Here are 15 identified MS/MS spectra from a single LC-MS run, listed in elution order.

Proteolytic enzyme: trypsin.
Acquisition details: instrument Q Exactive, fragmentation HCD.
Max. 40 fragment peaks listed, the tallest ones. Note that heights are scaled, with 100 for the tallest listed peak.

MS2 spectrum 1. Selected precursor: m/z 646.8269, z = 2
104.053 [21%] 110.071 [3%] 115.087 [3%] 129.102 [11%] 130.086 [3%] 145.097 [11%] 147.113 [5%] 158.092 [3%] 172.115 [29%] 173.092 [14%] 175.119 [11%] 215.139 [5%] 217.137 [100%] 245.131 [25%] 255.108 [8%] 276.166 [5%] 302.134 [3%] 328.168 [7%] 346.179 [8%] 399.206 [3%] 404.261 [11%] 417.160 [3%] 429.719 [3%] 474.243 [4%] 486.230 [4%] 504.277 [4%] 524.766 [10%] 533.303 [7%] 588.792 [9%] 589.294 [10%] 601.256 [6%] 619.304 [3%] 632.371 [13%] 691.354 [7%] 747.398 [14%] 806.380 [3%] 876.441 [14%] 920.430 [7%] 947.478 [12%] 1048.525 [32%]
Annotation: Imm-M (104.053) | y1-18 (129.102) | y1-17 (130.086) | internal TA-28 (145.097) | y1 (147.113) | internal TA (173.092) | internal IT (215.139) | a2 (217.137) | b2 (245.131) | internal TAE (302.134) | b3-18 (328.168) | b3 (346.179) | b4-18 (399.206) | y3 (404.261) | internal TAED (417.160) | y7-18^2 (429.719) | y8^2 (474.243) | y9^2 (524.766) | y4 (533.303) | y5 (632.371) | y6 (747.398) | y7 (876.441) | y8 (947.478) | y9 (1048.525)
Peptide call: MITAEDVETRK (very likely, 90%)
Probable co-eluting peptide: DRVDDALC[Carbamidomethyl]ATR, charge 2, m/z 646.30; its peaks: y1 (175.119) | y2 (276.166) | b4 (486.230) | b5 (601.256) | y6 (691.354) | y7 (806.380)

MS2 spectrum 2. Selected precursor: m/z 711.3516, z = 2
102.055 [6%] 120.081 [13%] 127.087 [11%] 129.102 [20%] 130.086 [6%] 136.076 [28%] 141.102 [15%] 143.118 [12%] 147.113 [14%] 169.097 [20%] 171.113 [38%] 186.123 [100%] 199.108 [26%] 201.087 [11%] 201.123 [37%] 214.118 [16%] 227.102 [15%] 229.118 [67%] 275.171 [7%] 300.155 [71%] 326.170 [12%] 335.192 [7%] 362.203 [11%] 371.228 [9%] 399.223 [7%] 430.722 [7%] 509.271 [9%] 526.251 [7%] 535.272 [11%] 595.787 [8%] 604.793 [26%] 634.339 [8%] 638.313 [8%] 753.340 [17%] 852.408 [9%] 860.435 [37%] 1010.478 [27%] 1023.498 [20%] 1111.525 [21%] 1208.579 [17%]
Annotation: Imm-E (102.055) | Imm-F (120.081) | y1-18 (129.102) | y1-17 (130.086) | y1 (147.113) | internal PT-28 (171.113) | a2 (186.123) | internal PT (199.108) | y2-17 (201.123) | b2 (214.118) | y3 (275.171) | y4 (362.203) | y5 (509.271) | y12-18^2 (595.787) | y12^2 (604.793) | y6 (638.313) | y7 (753.340) | y8 (852.408) | y10 (1010.478) | y11 (1111.525) | y12 (1208.579)
Peptide call: NVPTGTVDEFSGAK (near certain, 99%)

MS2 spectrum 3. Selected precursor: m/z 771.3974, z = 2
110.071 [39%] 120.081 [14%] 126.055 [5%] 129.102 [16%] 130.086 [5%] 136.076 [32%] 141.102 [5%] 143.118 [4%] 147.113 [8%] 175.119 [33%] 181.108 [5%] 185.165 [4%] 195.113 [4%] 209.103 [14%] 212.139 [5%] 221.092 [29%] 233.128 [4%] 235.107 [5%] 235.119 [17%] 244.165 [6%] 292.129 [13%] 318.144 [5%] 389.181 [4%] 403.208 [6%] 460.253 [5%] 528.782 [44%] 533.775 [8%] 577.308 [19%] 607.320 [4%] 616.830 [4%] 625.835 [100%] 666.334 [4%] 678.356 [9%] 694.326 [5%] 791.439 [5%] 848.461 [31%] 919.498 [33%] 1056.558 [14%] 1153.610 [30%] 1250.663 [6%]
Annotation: Imm-H (110.071) | Imm-F (120.081) | Imm-Y (136.076) | y1 (175.119) | internal HA-28 (181.108) | internal PP (195.113) | internal HA (209.103) | b2 (221.092) | internal PH (235.119) | b3 (292.129) | b4 (389.181) | internal APPH (403.208) | y4 (460.253) | y10^2 (528.782) | y11^2 (577.308) | y5 (607.320) | y12-18^2 (616.830) | y12^2 (625.835) | a7 (666.334) | y6 (678.356) | b7 (694.326) | y7 (791.439) | y8 (848.461) | y9 (919.498) | y10 (1056.558) | y11 (1153.610) | y12 (1250.663)
Peptide call: YGAPPHAGLAFGLDR (near certain, 99%)

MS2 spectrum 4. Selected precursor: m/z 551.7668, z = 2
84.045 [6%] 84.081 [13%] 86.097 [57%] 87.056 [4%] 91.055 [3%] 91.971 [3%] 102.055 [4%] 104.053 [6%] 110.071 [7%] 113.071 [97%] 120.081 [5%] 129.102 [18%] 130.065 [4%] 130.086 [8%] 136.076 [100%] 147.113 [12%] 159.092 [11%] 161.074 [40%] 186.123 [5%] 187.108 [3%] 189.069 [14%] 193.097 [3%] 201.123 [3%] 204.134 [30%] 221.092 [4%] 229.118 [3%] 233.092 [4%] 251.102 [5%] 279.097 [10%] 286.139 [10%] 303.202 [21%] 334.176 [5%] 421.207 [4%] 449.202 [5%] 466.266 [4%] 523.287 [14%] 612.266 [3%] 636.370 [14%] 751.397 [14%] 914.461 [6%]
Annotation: Imm-K-17 (84.081) | Imm-L/I (86.097) | Imm-M (104.053) | y1-18 (129.102) | y1-17 (130.086) | Imm-Y (136.076) | y1 (147.113) | a2 (161.074) | y2-18 (186.123) | y2-17 (187.108) | b2 (189.069) | internal GY-28 (193.097) | internal DL-28 (201.123) | y2 (204.134) | internal GY (221.092) | internal DL (229.118) | internal YD-28 (251.102) | internal YD (279.097) | internal DLG (286.139) | y3 (303.202) | internal LGY (334.176) | internal YDLG (449.202) | y4 (466.266) | y5 (523.287) | y6 (636.370) | y7 (751.397) | y8 (914.461)
Peptide call: GMYDLGYVGK (near certain, 99%)

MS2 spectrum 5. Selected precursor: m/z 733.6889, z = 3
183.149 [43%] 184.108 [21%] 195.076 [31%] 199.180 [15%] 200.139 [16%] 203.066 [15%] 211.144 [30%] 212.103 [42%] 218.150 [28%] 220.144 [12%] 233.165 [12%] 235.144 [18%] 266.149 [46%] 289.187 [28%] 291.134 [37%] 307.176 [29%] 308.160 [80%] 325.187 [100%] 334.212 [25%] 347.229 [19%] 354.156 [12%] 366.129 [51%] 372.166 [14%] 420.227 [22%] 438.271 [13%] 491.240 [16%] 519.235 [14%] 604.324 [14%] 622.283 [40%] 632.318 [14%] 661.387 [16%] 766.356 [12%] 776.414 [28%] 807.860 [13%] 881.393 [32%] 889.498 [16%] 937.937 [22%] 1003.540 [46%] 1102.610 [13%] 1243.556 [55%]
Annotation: internal PI-28 (183.149) | a2 (184.108) | b2-17 (195.076) | y2-18 (200.139) | internal PI (211.144) | b2 (212.103) | y2 (218.150) | y3 (289.187) | b3-18 (307.176) | b3-17 (308.160) | b3 (325.187) | internal SFH-18 (354.156) | internal SFH (372.166) | y4 (420.227) | b4 (438.271) | internal FSFH (519.235) | y12^2 (622.283) | y7 (766.356) | y15^2 (807.860) | y8 (881.393) | y17^2 (937.937) | y12 (1243.556)
Peptide call: NPIIFSFHPGAHDC[Carbamidomethyl]SVMAAK (near certain, 99%)

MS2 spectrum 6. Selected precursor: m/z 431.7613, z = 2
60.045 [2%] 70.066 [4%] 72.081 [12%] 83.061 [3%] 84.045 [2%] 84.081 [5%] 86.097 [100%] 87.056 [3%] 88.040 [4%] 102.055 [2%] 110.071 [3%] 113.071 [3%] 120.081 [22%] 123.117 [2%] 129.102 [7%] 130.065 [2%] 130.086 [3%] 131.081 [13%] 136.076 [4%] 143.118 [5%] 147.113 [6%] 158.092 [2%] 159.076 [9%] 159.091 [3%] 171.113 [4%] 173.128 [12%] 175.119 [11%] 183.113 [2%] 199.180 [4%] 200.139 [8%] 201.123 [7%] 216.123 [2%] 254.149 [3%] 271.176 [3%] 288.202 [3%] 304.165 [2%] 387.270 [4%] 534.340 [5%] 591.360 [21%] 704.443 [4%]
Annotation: Imm-S (60.045) | Imm-V (72.081) | Imm-L/I (86.097) | Imm-F (120.081) | a2 (131.081) | internal LG-28 (143.118) | y1-17 (158.092) | b2 (159.076) | internal LG (171.113) | internal SL-28 (173.128) | y1 (175.119) | internal SL-18 (183.113) | internal SL (201.123) | b3-18 (254.149) | y2-17 (271.176) | y2 (288.202) | internal GFV (304.165) | y3 (387.270) | y4 (534.340) | y5 (591.360) | y6 (704.443)
Peptide call: ASLGFVLR (near certain, 99%)

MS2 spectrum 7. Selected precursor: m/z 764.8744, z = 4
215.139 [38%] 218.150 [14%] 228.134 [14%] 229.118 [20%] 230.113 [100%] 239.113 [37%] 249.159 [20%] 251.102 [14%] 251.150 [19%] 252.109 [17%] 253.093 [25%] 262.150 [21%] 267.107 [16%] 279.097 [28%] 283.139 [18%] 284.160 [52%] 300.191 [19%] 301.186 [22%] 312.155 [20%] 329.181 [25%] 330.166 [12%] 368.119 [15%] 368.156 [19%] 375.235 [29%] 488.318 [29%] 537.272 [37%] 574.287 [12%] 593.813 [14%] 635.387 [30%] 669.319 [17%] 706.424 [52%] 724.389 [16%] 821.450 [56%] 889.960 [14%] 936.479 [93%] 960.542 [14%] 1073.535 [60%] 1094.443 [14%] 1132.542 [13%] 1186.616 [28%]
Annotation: internal TL (215.139) | internal DI (229.118) | internal TH (239.113) | internal YD-28 (251.102) | internal LH (251.150) | internal HD (253.093) | y2 (262.150) | internal HE (267.107) | internal YD (279.097) | b3-18 (284.160) | internal DIT-18 (312.155) | internal DIT (330.166) | internal HDD (368.119) | internal THE (368.156) | y3 (375.235) | y4 (488.318) | y9^2 (537.272) | y10^2 (593.813) | y5 (635.387) | b6 (669.319) | y6 (706.424) | y7 (821.450) | y8 (936.479) | y9 (1073.535) | b9 (1094.443) | y10 (1186.616)
Peptide call: STLTHEM[Oxidation]YDGKYDITVLHDDAFIISR (very likely, 90%)

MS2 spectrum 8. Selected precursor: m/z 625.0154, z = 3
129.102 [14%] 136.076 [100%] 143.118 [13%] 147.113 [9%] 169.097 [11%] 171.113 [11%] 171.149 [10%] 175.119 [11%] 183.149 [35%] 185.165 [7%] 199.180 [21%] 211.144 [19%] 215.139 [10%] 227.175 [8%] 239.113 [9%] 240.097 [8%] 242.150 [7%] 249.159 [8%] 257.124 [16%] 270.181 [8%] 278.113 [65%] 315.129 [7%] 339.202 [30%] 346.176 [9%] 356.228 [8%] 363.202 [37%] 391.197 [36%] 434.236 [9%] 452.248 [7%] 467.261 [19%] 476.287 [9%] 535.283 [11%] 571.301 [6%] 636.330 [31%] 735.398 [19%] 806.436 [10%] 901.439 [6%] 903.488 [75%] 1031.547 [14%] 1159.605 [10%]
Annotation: Imm-Y (136.076) | internal AV-28 (143.118) | internal PA (169.097) | internal AV (171.113) | y1 (175.119) | internal IP-28 (183.149) | internal II-28 (199.180) | internal IP (211.144) | internal II (227.175) | internal IQ (242.150) | internal QQ (257.124) | b3 (278.113) | internal PIQ (339.202) | a4 (363.202) | b4 (391.197) | y4 (434.236) | y9^2 (452.248) | internal PIQQ (467.261) | y5 (535.283) | y11-18^2 (571.301) | y6 (636.330) | y7 (735.398) | y8 (806.436) | y9 (903.488) | y10 (1031.547) | y11 (1159.605)
Peptide call: GGYIIPIQQPAVTTTASR (very likely, 90%)

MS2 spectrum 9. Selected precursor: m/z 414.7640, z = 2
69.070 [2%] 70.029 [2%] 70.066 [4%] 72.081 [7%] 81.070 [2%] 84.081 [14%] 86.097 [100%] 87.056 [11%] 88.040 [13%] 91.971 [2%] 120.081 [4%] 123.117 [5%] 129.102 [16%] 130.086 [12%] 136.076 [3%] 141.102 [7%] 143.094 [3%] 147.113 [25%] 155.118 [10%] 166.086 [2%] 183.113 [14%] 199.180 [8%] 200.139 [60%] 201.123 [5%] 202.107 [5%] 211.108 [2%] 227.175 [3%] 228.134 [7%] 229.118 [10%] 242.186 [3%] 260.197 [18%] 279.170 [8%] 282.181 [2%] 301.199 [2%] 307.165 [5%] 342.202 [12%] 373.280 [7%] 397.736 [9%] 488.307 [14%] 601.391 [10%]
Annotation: Imm-K-17 (84.081) | Imm-L/I (86.097) | a1 (87.056) | Imm-D (88.040) | y1-18 (129.102) | y1-17 (130.086) | y1 (147.113) | internal LI-28 (199.180) | a2 (200.139) | internal ID-28 (201.123) | b2-17 (211.108) | internal LI (227.175) | b2 (228.134) | internal ID (229.118) | y2-18 (242.186) | y2 (260.197) | y5^2 (301.199) | internal LID (342.202) | y3 (373.280) | y4 (488.307) | y5 (601.391)
Peptide call: NLIDILK (very likely, 95%)

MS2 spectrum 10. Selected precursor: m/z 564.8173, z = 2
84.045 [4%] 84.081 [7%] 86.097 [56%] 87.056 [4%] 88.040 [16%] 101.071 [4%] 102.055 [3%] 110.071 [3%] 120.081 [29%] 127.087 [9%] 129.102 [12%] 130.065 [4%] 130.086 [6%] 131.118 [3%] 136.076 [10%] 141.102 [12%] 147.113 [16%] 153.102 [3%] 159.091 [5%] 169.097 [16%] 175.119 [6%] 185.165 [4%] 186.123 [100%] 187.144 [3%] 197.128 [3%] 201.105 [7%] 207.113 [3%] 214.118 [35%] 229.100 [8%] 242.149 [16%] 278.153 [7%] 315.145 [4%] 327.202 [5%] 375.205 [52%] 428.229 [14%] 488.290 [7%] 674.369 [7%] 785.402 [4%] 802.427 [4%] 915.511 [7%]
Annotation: Imm-Q-17 (84.045) | Imm-K-17 (84.081) | Imm-L/I (86.097) | a1 (87.056) | Imm-Q (101.071) | y1-18 (129.102) | y1-17 (130.086) | y1 (147.113) | Imm-W (159.091) | a2 (186.123) | internal PM-28 (201.105) | b2 (214.118) | internal PM (229.100) | internal IQ (242.149) | y2 (278.153) | internal QW (315.145) | b3 (327.202) | y3 (375.205) | internal IQW (428.229) | y4 (488.290) | y5 (674.369) | y6-17 (785.402) | y6 (802.427) | y7 (915.511)
Peptide call: NVIQWLPMK (near certain, 99%)

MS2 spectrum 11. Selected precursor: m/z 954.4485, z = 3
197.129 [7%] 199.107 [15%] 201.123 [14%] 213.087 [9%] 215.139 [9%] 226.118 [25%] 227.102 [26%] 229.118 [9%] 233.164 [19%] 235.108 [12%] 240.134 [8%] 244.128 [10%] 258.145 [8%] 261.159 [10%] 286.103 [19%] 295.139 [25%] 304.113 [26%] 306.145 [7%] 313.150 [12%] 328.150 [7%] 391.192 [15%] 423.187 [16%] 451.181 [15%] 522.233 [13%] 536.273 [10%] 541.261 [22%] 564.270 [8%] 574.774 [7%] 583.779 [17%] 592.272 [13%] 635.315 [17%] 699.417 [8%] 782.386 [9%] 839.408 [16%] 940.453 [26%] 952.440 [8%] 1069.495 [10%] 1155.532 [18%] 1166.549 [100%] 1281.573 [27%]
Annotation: internal PE-28 (199.107) | internal SI (201.123) | internal DP (213.087) | internal PAG (226.118) | internal PE (227.102) | internal ID (229.118) | internal FI-28 (233.164) | internal APA (240.134) | internal DK (244.128) | internal GSI (258.145) | internal FI (261.159) | b3-18 (286.103) | b3 (304.113) | internal TGF (306.145) | internal PAGS (313.150) | internal PET (328.150) | y3 (391.192) | a4 (423.187) | b4 (451.181) | y4 (522.233) | a5 (536.273) | internal PAGSID (541.261) | b5 (564.270) | y10-18^2 (574.774) | y10^2 (583.779) | y5 (635.315) | y6 (782.386) | y7 (839.408) | y8 (940.453) | b8-18 (952.440) | y9 (1069.495) | b10 (1155.532) | y10 (1166.549) | y11 (1281.573)
Peptide call: STDFIDKYNAPAGSIDPETGFLMSER (near certain, 99%)

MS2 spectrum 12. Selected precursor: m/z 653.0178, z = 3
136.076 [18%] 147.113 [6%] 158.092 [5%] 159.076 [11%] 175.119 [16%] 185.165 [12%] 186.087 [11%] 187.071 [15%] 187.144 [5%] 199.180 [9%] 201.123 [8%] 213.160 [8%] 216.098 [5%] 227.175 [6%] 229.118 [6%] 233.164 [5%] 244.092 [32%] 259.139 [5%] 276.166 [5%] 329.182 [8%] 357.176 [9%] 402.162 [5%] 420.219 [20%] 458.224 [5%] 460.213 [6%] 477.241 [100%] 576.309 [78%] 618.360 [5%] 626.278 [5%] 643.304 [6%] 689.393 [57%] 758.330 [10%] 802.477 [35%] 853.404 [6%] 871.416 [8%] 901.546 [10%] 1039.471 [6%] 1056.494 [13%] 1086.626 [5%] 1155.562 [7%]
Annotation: y1-17 (158.092) | a2 (159.076) | y1 (175.119) | internal VL-28 (185.165) | internal NA (186.087) | b2 (187.071) | internal LL-28 (199.180) | internal DL-28 (201.123) | internal VL (213.160) | a3 (216.098) | internal LL (227.175) | internal DL (229.118) | b3 (244.092) | y2-17 (259.139) | y2 (276.166) | a4 (329.182) | b4 (357.176) | internal TNAD (402.162) | y4 (420.219) | b5 (458.224) | y5-17 (460.213) | y5 (477.241) | y6 (576.309) | b7-17 (626.278) | b7 (643.304) | y7 (689.393) | b8 (758.330) | y8 (802.477) | b9-18 (853.404) | b9 (871.416) | y9 (901.546) | b11-17 (1039.471) | b11 (1056.494) | y11 (1086.626) | b12 (1155.562)
Peptide call: DAGLTNADLGQVLLVGGSTR (near certain, 99%)

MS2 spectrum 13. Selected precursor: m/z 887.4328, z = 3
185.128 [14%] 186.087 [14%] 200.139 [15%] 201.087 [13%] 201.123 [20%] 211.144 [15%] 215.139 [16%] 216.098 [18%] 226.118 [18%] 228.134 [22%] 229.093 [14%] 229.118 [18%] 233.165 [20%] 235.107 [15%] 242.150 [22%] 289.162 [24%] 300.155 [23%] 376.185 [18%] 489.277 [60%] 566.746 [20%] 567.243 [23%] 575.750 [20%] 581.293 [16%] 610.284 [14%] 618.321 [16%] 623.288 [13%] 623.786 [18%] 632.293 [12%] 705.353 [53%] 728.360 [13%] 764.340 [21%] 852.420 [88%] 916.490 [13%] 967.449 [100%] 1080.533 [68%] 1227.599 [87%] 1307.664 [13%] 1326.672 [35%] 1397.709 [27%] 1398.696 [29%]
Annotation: internal LA (185.128) | internal IN-28 (200.139) | internal SI (201.123) | internal NT (216.098) | internal IN (228.134) | internal NN (229.093) | internal LD (229.118) | internal FS (235.107) | internal GLA (242.150) | y2 (289.162) | internal FLD (376.185) | y4 (489.277) | b11-18^2 (566.746) | b11-17^2 (567.243) | b11^2 (575.750) | y5 (618.321) | b12-18^2 (623.288) | b12-17^2 (623.786) | b12^2 (632.293) | y6 (705.353) | b7 (764.340) | y7 (852.420) | y8 (967.449) | y9 (1080.533) | y10 (1227.599) | y11 (1326.672) | y12 (1397.709)
Peptide call: C[Carbamidomethyl]DKGFGVNNTGLAVFLDFSESINR (near certain, 99%)

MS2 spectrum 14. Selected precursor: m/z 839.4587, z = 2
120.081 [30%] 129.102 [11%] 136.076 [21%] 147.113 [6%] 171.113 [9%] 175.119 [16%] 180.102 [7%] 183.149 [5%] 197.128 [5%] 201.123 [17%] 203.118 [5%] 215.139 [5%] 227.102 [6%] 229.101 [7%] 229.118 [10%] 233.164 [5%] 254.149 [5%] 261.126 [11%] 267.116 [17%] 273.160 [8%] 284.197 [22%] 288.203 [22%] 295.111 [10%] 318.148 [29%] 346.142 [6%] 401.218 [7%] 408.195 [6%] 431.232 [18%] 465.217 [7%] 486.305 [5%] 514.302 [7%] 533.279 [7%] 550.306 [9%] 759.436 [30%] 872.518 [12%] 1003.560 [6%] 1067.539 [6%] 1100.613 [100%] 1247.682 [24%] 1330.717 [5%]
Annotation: Imm-F (120.081) | b2 (171.113) | y1 (175.119) | internal TL-18 (197.128) | internal TL (215.139) | internal PM (229.101) | internal IM[Oxidation] (261.126) | internal M[Oxidation]F-28 (267.116) | b3 (284.197) | y2 (288.203) | internal M[Oxidation]F (295.111) | internal GIM[Oxidation] (318.148) | internal IM[Oxidation]F (408.195) | b4 (431.232) | internal GIM[Oxidation]F (465.217) | b5-64 (514.302) | y7 (759.436) | y8 (872.518) | y9 (1003.560) | y10 (1100.613) | y11 (1247.682) | y12-64 (1330.717)
Peptide call: LGIM[Oxidation]FPMIGTLAELR (near certain, 99%)

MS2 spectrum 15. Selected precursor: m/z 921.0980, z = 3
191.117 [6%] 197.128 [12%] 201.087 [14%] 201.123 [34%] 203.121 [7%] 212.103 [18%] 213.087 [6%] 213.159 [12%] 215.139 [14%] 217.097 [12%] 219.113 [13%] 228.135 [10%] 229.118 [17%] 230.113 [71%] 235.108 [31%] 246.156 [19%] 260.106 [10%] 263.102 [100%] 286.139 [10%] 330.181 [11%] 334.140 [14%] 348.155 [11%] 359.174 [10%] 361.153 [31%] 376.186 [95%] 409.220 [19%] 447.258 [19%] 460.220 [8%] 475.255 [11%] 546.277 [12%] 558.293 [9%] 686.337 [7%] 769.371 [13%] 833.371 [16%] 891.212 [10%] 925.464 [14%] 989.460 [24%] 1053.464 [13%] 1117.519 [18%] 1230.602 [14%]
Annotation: a2 (235.108) | y2 (246.156) | b2 (263.102) | internal VGE (286.139) | internal GEF (334.140) | internal EFA (348.155) | internal QMV (359.174) | internal TQM (361.153) | b3 (376.186) | y3 (409.220) | a4 (447.258) | internal VTQM (460.220) | b4 (475.255) | y4 (546.277) | b5-18 (558.293) | y6-64 (686.337) | y7-64 (833.371) | y9-64 (989.460) | y9 (1053.464) | y10-64 (1117.519) | y11-64 (1230.602)
Peptide call: FDLVTQMVGEFAELQGVM[Oxidation]GM[Oxidation]HYAR (very likely, 85%)